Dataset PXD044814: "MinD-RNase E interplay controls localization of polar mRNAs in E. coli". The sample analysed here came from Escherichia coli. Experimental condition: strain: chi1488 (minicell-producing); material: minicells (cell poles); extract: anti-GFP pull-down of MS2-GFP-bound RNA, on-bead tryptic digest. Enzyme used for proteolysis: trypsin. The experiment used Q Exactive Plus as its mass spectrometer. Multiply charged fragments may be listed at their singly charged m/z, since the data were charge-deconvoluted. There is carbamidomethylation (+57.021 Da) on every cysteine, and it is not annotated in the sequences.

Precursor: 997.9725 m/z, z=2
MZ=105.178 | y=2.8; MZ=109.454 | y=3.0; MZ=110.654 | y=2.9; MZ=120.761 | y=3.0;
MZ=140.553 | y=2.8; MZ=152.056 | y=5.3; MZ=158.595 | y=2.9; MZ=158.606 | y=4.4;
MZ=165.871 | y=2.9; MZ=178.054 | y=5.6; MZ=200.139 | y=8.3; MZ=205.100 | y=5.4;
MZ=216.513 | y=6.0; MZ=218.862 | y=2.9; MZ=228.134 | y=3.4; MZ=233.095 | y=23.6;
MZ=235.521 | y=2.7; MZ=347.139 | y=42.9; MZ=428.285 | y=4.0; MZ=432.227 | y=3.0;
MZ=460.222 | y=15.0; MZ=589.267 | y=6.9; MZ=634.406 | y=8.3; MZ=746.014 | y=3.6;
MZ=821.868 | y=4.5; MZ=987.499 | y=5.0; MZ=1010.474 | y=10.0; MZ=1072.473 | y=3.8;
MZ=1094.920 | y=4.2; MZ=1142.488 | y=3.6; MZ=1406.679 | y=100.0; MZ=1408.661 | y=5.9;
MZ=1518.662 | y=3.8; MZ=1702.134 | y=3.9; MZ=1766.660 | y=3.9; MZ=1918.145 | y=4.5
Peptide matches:
* TMNIEPDALTTGDKNEFV	0.90
PTMs: none | Chemical formula: C85H135N21O32S | Error: +0.1 ppm | Bonds covered: 5 of 17 | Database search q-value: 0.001 | Source protein: Peptidoglycan D,D-transpeptidase FtsI (ftsI, P0AD69) | Protein positions: 560-577 | Residues whose order the peaks leave open: T1-M2, P6-L9, T10-V18
Peak assignments:
MZ=105.178 | y=2.8 | assignment=?; MZ=109.454 | y=3.0 | assignment=?; MZ=110.654 | y=2.9 | assignment=?; MZ=120.761 | y=3.0 | assignment=?;
MZ=140.553 | y=2.8 | assignment=?; MZ=152.056 | y=5.3 | assignment=?; MZ=158.595 | y=2.9 | assignment=?; MZ=158.606 | y=4.4 | assignment=?;
MZ=165.871 | y=2.9 | assignment=?; MZ=178.054 | y=5.6 | assignment=?; MZ=200.139 | y=8.3 | assignment=int(NI-CO); MZ=205.100 | y=5.4 | assignment=a2;
MZ=216.513 | y=6.0 | assignment=?; MZ=218.862 | y=2.9 | assignment=?; MZ=228.134 | y=3.4 | assignment=int(NI); MZ=233.095 | y=23.6 | assignment=b2;
MZ=235.521 | y=2.7 | assignment=?; MZ=347.139 | y=42.9 | assignment=b3; MZ=428.285 | y=4.0 | assignment=?; MZ=432.227 | y=3.0 | assignment=a4;
MZ=460.222 | y=15.0 | assignment=b4; MZ=589.267 | y=6.9 | assignment=b5; MZ=634.406 | y=8.3 | assignment=?; MZ=746.014 | y=3.6 | assignment=?;
MZ=821.868 | y=4.5 | assignment=?; MZ=987.499 | y=5.0 | assignment=?; MZ=1010.474 | y=10.0 | assignment=y9; MZ=1072.473 | y=3.8 | assignment=?;
MZ=1094.920 | y=4.2 | assignment=?; MZ=1142.488 | y=3.6 | assignment=?; MZ=1406.679 | y=100.0 | assignment=y13; MZ=1408.661 | y=5.9 | assignment=?;
MZ=1518.662 | y=3.8 | assignment=?; MZ=1702.134 | y=3.9 | assignment=?; MZ=1766.660 | y=3.9 | assignment=?; MZ=1918.145 | y=4.5 | assignment=?